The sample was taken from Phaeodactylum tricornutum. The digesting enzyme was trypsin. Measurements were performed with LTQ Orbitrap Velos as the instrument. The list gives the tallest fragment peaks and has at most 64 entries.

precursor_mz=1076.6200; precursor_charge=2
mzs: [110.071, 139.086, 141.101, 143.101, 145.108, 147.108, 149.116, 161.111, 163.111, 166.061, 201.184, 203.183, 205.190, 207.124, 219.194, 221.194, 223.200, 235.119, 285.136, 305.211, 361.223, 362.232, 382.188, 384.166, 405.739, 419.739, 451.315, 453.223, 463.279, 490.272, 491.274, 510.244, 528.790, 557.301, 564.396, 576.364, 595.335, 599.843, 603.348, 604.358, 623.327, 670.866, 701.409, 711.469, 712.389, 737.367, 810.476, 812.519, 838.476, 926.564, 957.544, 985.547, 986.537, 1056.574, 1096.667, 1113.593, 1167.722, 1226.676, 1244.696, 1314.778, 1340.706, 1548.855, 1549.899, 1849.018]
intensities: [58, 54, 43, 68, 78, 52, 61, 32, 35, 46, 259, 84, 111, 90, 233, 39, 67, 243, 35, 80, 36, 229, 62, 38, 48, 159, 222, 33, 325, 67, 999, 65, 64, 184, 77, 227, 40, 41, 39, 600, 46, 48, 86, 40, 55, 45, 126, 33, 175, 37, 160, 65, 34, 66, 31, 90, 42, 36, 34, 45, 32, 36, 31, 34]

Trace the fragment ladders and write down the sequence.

Neutral precursor mass: 2151.225 Da, from m/z 1076.6200 at charge 2+.

The y-ion series, read from the C-terminus, with a start of 19.018 (water plus a proton):
y1 451.315: +432.297 = K(+304.21)
y2 564.396: +113.081 = L/I
y3 711.469: +147.073 = F
y4 812.519: +101.050 = T
y5 926.564: +114.045 = N
y7 1096.667: +170.103 = maybe A + V, or G + L/I; order not shown
y9 1314.778: +218.111 = maybe A + F; order not shown
Taking the last y ion from MH+ leaves 837.45 = a stretch that the mass alone does not identify

b series (read from the N-terminus; start 1.007, a proton):
b1 362.232: +361.225 = G with the terminal +304.21
b2 491.274: +129.042 = E
b3 604.358: +113.084 = L/I
b4 701.409: +97.051 = P
b5 838.476: +137.067 = H
b6 985.547: +147.071 = F
b7 1056.574: +71.027 = A
b8 1113.593: +57.019 = G
b9 1226.676: +113.083 = L/I
b10 1340.706: +114.030 = N

The peptide matched here is (+304.21)-GELPHFAGINTFLK(+304.21); its mass is calculated as 2151.230 Da. Caveat: nothing in these steps tells L from I.

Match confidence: 99%
Peak annotations: 110.07: H immonium; 207.12: int. PH-CO; 235.12: int. PH; 285.14: int. HF; 305.21: whole tag; 362.23: b1; 382.19: int. PHF; 451.32: y1; 453.22: int. PHFA; 463.28: a2; 491.27: b2; 510.24: int. PHFAG; 528.79: b7(2+); 557.30: b8(2+); 564.40: y2; 576.36: a3; 604.36: b3; 623.33: int. PHFAGI; 670.87: b10(2+); 701.41: b4; 711.47: y3; 712.39: b11-H2O(2+); 810.48: a5; 812.52: y4; 838.48: b5; 926.56: y5; 957.54: a6; 985.55: b6; 1056.57: b7; 1096.67: y7; 1113.59: b8; 1226.68: b9; 1314.78: y9; 1340.71: b10; 1548.86: y11